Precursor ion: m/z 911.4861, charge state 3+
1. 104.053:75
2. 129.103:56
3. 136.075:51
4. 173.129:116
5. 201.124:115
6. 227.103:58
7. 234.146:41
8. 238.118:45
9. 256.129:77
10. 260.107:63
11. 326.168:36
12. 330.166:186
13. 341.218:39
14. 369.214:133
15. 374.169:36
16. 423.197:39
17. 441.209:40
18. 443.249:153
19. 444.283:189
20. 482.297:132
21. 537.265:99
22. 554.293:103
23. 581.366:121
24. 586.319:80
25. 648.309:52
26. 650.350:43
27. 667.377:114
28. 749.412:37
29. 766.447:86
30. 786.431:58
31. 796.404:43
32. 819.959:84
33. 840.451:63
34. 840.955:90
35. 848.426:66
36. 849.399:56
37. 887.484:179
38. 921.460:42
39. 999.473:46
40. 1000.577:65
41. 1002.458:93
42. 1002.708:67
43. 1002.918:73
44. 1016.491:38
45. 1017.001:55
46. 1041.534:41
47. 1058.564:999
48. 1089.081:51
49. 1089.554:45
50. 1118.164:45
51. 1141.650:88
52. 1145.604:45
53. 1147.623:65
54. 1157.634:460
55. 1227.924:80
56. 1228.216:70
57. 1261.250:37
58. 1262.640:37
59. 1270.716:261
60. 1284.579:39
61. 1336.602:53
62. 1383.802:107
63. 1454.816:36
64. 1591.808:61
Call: SIELITENKLPFEAM[+15.9949]ITDVQPLSK
How sure: highly likely, 90%
Backbone bonds with an ion: 11 of 23 | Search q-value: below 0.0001 | Organism: Cellulophaga lytica | Neutral mass: 2731.436 Da | Stretches of unproven order: S1-I2, T6-E7, N8-L10, P11-A14, T17-Q20, P21-L22, S23-K24
Fragment ions:
* 104.05 = imm. M
* 129.10 = y(1)-H2O
* 173.13 = a(2)
* 201.12 = b(2)
* 234.15 = y(2)
* 330.17 = b(3)
* 374.17 = internal-PFE
* 443.25 = b(4)
* 444.28 = y(4)
* 786.43 = b(7)
* 796.40 = y(14) 2+
* 887.48 = y(8)
* 1000.58 = y(9)
* 1089.08 = y(19) 2+
* 1141.65 = b(10)
* 1145.60 = y(20) 2+
* 1147.62 = y(10)
* 1591.81 = y(14)

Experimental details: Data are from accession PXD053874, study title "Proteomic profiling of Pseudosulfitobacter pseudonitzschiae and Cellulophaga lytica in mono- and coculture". Species listed for the study: Cellulophaga lytica and Pseudosulfitobacter pseudonitzschiae. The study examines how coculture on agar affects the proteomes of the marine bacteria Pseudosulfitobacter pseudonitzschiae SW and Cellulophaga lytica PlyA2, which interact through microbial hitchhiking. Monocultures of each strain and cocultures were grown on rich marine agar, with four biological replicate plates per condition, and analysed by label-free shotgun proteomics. Conditions of this sample: material: cells from agar colonies; medium: RMAR agar (1.2% agar). The proteins were cleaved with trypsin. MS instrument: Orbitrap Exploris 480 | fragmentation: HCD.